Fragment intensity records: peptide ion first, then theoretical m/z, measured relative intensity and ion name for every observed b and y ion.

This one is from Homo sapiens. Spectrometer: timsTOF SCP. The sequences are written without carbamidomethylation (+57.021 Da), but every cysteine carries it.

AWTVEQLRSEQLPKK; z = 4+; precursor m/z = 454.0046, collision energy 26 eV
258.1237	253	b2
275.2078	244	y2
359.1714	134	b3
372.2605	202	y3
485.3446	380	y4
492.7667	282	b8^2+
493.2931	339	y8^2+
549.8351	440	y9^2+
587.2824	214	b5
600.8040	354	b10^2+
613.4032	190	y5
613.8644	357	y10^2+
678.3857	999	y11^2+
727.9199	372	y12^2+
778.4437	616	y13^2+
829.4778	220	y7
984.5261	155	b8
985.5789	256	y8

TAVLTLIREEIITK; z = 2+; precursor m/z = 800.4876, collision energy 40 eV
361.2445	999	y3
474.3286	394	y4
486.2922	317	b5
599.3763	183	b6
868.5615	457	b8
888.5149	711	y7
1126.6466	295	b10
1239.7307	366	b11

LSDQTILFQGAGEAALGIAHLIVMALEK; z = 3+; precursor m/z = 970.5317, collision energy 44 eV
276.1554	386	y2
316.1503	330	b3
444.2089	170	b4
460.2766	433	y4
545.2566	376	b5
647.8812	793	y12^2+
658.3406	505	b6
771.4247	546	b7
803.4695	598	y7
868.4924	582	y17^2+
904.0109	448	y18^2+
916.5536	350	y8
918.4931	489	b8
932.5217	999	y19^2+
996.5510	402	y20^2+
997.5208	695	b20^2+
1053.6125	93	y9
1054.0627	98	b21^2+
1070.0852	273	y21^2+
1103.5731	46	b10

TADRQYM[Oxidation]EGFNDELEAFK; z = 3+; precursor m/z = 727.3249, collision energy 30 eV
288.1190	302	b3
294.1812	541	y2
365.2183	338	y3
368.1747	466	b6^2+
441.6924	999	b7^2+
444.2201	262	b4
483.2324	519	y8^2+
494.2609	440	y4
506.2137	533	b8^2+
534.7244	995	b9^2+
556.7666	426	y9^2+
572.2787	235	b5
585.2773	400	y10^2+
607.3450	417	y5
608.2586	604	b10^2+
649.7986	475	y11^2+
665.2800	386	b11^2+
722.7935	449	b12^2+
723.3163	471	y12^2+
735.3420	293	b6
736.3876	373	y6
787.3148	262	b13^2+
804.8480	324	y13^2+
851.4146	480	y7
882.3774	213	b7
908.3782	657	b15^2+
965.4575	320	y8
1004.4413	449	y16^2+
1011.4200	133	b8
1039.9598	488	y17^2+
1068.4415	226	b9
1112.5259	240	y9
1169.5474	346	y10
1298.5900	240	y11

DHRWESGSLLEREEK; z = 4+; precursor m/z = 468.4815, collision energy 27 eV
253.0931	464	b2
298.1404	586	b4^2+
345.6745	497	y5^2+
362.6617	523	b5^2+
402.2165	560	y6^2+
405.1980	691	y3
406.1777	236	b6^2+
409.1942	557	b3
434.6884	519	b7^2+
458.7585	430	y7^2+
478.2045	557	b8^2+
502.2746	443	y8^2+
530.7853	493	y9^2+
534.7465	434	b9^2+
561.2991	409	y4
574.3013	519	y10^2+
591.2885	274	b10^2+
595.2736	240	b4
690.3417	999	y5
724.3162	282	b5
731.8622	337	y12^2+
803.4258	325	y6
868.3696	261	b7
916.5098	333	y7
955.4017	447	b8
1003.5419	257	y8
1068.4857	257	b9
1147.5953	586	y10
1181.5698	261	b10